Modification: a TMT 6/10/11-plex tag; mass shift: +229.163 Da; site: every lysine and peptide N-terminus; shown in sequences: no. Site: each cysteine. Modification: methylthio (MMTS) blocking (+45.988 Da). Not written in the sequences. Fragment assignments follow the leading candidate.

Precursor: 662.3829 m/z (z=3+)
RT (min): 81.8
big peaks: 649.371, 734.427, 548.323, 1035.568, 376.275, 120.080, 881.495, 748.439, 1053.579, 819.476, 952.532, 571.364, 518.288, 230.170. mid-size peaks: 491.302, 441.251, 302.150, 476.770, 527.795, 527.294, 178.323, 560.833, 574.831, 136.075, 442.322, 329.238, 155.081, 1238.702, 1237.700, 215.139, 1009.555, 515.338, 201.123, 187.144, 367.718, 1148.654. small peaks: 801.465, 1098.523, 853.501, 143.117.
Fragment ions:
y1 +K 376.275
y2 +D 491.302
y3 +G 548.323
y4 +T 649.371
y5 +V 748.439
y6 +A 819.476
b1 +V 329.238
b2 +I 442.322
b3 +Q[Deamidated] 571.364
b4 +Y 734.427
b5 +F 881.495
b6 +A 952.532
b7 +T 1053.579
b9 +IA 1237.700
y6-H2O 801.465
b7-H2O 1035.568
b8-H2O 1148.654
a5 853.501
int TI-CO 187.144
int VT 201.123
int TI 215.139
immonium F 120.080
immonium Y 136.075
tag ion 230.170
b9 13C 1238.702
What it could be:
#1 VIQ[Deamidated]YFATIAVTGDK [secure, 99%]
Molecular formula: C87[13C]8H151N17[15N]2O26 | Error: -0.9 ppm | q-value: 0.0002 | Order not fixed by the main ion series: none

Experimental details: Source organism: Mus musculus. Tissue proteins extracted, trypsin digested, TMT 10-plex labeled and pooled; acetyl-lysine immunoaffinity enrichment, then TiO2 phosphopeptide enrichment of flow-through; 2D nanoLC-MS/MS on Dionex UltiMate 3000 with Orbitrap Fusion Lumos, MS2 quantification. The sample: strain: C57BL/6J; material: quadriceps muscle; extract: TiO2 phosphopeptide enrichment (acetyl-lysine flow-through); sex: female; mixed groups: young, aged, aged + Corylin, pooled reference. The proteins were cleaved with trypsin. Instrument: Orbitrap Fusion Lumos.